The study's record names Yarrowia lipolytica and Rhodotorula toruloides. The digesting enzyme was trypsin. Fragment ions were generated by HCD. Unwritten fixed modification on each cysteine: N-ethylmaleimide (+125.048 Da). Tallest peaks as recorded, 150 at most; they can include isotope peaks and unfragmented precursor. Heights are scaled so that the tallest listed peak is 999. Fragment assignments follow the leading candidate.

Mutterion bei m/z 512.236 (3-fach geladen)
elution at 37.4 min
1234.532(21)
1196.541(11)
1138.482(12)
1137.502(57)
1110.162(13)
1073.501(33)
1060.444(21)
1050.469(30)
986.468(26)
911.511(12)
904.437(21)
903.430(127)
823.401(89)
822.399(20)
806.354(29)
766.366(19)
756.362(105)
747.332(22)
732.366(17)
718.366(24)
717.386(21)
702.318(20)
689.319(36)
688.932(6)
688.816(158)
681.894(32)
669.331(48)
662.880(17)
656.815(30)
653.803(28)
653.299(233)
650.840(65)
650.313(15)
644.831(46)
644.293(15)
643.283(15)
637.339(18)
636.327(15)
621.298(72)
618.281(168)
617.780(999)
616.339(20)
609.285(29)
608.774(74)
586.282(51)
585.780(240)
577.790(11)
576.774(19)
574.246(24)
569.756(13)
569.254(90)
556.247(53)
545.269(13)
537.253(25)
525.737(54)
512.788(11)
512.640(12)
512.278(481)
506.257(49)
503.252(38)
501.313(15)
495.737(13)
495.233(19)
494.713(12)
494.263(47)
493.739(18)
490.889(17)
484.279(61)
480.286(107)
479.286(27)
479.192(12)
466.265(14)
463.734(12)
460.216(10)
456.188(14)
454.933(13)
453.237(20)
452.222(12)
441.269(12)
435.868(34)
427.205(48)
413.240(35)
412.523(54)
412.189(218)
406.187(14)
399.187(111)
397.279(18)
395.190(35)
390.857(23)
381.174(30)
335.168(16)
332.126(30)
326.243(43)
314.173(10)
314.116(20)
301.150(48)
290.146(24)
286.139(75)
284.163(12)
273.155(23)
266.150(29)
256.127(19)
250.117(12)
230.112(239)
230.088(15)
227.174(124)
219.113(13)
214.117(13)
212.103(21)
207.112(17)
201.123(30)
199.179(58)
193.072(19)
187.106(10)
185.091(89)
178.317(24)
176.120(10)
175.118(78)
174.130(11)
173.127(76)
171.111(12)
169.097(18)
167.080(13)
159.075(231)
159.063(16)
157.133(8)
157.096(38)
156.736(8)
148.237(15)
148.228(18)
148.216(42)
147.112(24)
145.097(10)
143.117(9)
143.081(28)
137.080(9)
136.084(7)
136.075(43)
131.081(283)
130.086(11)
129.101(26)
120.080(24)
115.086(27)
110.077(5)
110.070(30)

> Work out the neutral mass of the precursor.
Multiplying (m/z − 1.00728) by 3 gives a neutral mass of 1533.686 Da.

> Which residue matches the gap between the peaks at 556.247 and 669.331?
A difference of 113.084 is observed; it matches leucine or isoleucine (L/I), residue mass 113.084.

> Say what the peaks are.
175.12: y1, 290.15: y2, 427.21: y3, 556.25: y4, 669.33: y5, 335.17: y5^2, 756.36: y6, 903.43: y7, 452.22: y7^2, 1050.47: y8, 525.74: y8^2, 1137.50: y9, 569.25: y9^2, 617.78: y10^2, 653.30: y11^2, 435.87: y11^3, 688.82: y12^2, 159.08: b2, 230.11: b3, 301.15: b4, 986.47: y8-CH4SO, 493.74: y8-CH4SO^2, 1073.50: y9-CH4SO, 537.25: y9-CH4SO^2, 585.78: y10-CH4SO^2, 608.77: y10-H2O^2, 621.30: y11-CH4SO^2, 644.29: y11-H2O^2, 656.82: y12-CH4SO^2, 212.10: b3-H2O, 131.08: a2, 273.16: a4, 115.09: int. AA-CO, 143.08: int. AA, 157.10: int. PS-CO, 167.08: int. PS-H2O, 169.10: int. AP, 173.13: int. SL-CO, 185.09: int. PS, 201.12: int. SL, 214.12: int. AAA, 256.13: int. APS, 314.12: int. PSM(ox)-H2O, 332.13: int. PSM(ox), 479.19: int. PSM(ox)F, 110.07: immonium H, 120.08: immonium F, 174.13: int. SL-CO M+1, 176.12: y1 M+1, 569.76: y9^2 M+1, 586.28: y10-CH4SO^2 M+1, 618.28: y10^2 M+1, 653.80: y11^2 M+1, 689.32: y12^2 M+1, 904.44: y7 M+1

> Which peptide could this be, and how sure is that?
SAAAPSM(ox)FSLEHDR (prob. 99%)